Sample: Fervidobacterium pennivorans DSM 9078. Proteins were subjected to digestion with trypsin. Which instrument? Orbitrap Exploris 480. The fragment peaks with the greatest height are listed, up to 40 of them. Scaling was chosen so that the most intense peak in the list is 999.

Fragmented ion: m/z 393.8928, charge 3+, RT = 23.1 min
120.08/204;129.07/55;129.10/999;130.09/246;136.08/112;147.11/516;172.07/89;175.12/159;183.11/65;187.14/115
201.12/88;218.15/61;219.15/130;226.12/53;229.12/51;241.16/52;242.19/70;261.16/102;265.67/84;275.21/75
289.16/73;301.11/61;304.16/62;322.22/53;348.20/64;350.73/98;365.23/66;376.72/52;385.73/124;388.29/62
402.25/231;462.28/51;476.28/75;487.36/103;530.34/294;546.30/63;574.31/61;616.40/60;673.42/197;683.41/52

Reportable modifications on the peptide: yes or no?
Nope.

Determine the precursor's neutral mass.
1178.657 Da, where the mass equals 3 times (m/z − 1.00728).

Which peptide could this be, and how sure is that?
IDHRPVPFAK, probability 99%

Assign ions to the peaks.
y(1) +K 147.11
y(2) +A 218.15
y(3)^2 +F 183.11
y(4) +P 462.28
y(8)^2 476.28
b(2) +ID 229.12
y(1)-H2O 129.10
y(1)-NH3 130.09
a(2) 201.12
imm F 120.08

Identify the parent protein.
Nucleic-acid-binding protein (Contains the HHH domain) (Ferpe_0325, H9UAC3), residues 262 to 271.